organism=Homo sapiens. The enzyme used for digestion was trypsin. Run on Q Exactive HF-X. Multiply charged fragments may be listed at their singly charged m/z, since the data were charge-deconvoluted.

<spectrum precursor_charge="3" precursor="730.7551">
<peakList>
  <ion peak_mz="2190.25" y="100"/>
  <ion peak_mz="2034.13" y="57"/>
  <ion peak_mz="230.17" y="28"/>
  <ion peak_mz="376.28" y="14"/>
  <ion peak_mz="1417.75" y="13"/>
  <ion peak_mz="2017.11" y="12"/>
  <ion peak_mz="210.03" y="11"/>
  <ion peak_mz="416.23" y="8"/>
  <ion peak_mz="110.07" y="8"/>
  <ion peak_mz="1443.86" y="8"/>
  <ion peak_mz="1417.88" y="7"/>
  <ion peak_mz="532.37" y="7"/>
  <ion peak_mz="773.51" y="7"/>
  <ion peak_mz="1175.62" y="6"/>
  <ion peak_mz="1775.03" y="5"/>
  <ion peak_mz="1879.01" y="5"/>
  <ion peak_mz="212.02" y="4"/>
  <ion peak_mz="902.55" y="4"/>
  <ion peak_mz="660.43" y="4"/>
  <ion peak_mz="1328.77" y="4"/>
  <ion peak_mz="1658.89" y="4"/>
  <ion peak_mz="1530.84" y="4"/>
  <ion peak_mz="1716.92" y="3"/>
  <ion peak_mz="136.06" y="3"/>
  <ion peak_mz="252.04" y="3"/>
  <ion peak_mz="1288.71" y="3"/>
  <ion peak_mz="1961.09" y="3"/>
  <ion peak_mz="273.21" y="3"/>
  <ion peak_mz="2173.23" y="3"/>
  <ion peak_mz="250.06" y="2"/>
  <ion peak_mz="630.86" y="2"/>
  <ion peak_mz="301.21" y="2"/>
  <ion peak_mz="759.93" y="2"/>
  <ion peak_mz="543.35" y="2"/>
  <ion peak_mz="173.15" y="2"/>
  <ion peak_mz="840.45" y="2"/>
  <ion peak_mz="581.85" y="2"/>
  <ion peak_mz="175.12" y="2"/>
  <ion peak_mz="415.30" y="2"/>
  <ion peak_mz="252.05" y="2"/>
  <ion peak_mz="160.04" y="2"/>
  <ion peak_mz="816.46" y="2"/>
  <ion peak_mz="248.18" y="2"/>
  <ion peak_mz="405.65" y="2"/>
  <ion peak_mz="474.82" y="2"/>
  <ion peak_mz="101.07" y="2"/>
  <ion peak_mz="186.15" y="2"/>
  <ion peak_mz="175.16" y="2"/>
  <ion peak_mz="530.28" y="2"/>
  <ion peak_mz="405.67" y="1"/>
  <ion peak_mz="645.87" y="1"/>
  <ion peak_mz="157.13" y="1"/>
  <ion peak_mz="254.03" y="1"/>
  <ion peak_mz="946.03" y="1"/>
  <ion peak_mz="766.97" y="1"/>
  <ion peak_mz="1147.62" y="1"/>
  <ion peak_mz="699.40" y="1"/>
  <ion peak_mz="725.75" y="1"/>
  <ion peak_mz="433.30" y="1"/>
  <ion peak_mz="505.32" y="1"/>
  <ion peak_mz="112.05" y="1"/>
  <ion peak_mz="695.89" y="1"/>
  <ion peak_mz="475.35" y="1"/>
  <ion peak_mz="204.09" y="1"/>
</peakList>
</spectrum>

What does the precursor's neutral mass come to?
2189.243 Da, found by subtracting 1.00728 from the m/z and multiplying the difference by 3.

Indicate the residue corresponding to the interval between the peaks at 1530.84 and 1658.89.
That is a gap of 128.05, so it matches glutamine (Q) (residue mass 128.06).

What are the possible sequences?
#1 [+229.1629]-ADNQC[+57.0215]K[+229.1629]LELQGVK[+229.1629]: 99%

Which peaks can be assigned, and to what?
y1 (376.28); y2 (475.35); y3 (532.37); y4 (660.43); y5 (773.51); y6 (902.55); y9^2+ (766.97); y11 (1775.03); b1 (301.21); b2 (416.23); b3 (530.28); b6 (1175.62); b7 (1288.71); b8 (1417.75); b9 (1530.84); b10 (1658.89); a1 (273.21); a6 (1147.62); parent (2190.25); imm Q (101.07); whole tag (230.17)

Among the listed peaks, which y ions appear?
y1, y2, y3, y4, y5, y6, y9 and y11.

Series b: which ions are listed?
b1, b2, b3, b6, b7, b8, b9 and b10.

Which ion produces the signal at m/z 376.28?
m/z 376.28 represents y1, namely the last residue (K), charge 1+.

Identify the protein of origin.
Glyoxalase domain-containing protein 4 (GLOD4, Q9HC38), residues 193 to 205.